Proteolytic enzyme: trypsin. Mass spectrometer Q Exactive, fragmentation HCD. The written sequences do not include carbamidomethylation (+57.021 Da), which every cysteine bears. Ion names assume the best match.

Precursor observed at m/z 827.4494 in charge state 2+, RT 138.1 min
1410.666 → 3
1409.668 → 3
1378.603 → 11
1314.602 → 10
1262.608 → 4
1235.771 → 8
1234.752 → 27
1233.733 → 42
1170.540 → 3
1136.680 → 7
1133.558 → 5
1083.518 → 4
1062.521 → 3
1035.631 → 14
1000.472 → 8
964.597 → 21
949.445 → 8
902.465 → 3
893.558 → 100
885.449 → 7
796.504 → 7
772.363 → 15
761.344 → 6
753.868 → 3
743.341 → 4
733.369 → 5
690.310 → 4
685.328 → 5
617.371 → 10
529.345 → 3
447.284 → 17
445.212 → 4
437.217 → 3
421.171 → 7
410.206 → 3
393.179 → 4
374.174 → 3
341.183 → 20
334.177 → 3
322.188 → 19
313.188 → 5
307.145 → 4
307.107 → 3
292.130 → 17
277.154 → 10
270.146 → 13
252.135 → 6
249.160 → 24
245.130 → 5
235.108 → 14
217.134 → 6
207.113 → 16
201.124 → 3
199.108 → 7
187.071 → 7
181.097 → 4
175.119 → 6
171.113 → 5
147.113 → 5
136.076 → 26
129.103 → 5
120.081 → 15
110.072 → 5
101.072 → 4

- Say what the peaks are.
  {"175.119": "y1", "529.345": "y4", "796.504": "y7", "893.558": "y8", "447.284": "y8(2+)", "964.597": "y9", "1035.631": "y10", "1136.680": "y11", "1233.733": "y12", "617.371": "y12(2+)", "235.108": "b2", "292.130": "b3", "421.171": "b4", "690.310": "b7", "761.344": "b8", "743.341": "b8-H2O", "207.113": "a2", "393.179": "a4", "171.113": "int. AV", "181.097": "int. PT-H2O", "187.071": "int. GE", "199.108": "int. PT", "252.135": "int. PTA-H2O", "270.146": "int. PTA", "341.183": "int. PTAA", "101.072": "imm(Q)", "120.081": "imm(F)"}

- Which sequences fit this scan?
  SFGEPTAAPPAVLLQR 99%
Probably mixed in: YLGSSM(ox)DLSTFDFR (2+), giving b2 277.154, y2 322.188, b3 334.177, y3 437.217, y5 685.328, y6 772.363, y7 885.449, y8 1000.472, y12 1378.603